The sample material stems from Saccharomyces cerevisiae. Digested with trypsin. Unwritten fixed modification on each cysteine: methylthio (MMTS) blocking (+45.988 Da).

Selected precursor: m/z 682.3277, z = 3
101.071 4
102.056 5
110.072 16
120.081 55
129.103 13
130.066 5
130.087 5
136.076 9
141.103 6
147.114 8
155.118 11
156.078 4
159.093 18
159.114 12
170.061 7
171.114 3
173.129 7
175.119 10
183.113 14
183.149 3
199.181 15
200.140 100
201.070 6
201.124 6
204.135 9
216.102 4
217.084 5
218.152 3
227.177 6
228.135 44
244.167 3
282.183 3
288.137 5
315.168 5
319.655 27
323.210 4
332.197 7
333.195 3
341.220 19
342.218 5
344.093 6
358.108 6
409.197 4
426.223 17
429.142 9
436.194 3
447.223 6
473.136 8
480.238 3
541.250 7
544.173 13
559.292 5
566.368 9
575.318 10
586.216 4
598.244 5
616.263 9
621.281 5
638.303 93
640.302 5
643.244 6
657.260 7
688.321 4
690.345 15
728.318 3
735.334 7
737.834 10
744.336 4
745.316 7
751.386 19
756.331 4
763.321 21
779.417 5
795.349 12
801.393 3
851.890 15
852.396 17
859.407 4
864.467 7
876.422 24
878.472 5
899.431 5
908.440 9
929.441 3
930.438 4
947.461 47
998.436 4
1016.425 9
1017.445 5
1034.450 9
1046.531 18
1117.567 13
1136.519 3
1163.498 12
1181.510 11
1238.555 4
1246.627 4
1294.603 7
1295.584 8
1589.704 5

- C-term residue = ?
  That is arginine (R).

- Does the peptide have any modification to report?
  No, there is none to report.

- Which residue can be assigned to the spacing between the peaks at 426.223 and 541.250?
  Spacing 115.027 -> aspartate (D), residue mass 115.027.

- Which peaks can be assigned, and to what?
  175.119 (y1+) | 426.223 (y3+) | 541.250 (y4+) | 638.303 (y5+) | 319.655 (y5++) | 751.386 (y6+) | 864.467 (y7+) | 763.321 (b5+) | 1034.450 (b8+) | 1181.510 (b9+) | 1294.603 (b10+) | 409.197 (y3-NH3+) | 621.281 (y5-NH3+) | 598.244 (b4-H2O+) | 745.316 (b5-H2O+) | 1016.425 (b8-H2O+) | 1163.498 (b9-H2O+) | 102.056 (a1+) | 288.137 (a2+) | 110.072 (imm H) | 120.081 (imm F) | 136.076 (imm Y) | 159.093 (imm W)

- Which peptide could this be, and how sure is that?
  EWYHFPSSFLLPDNHR
Confidence: secure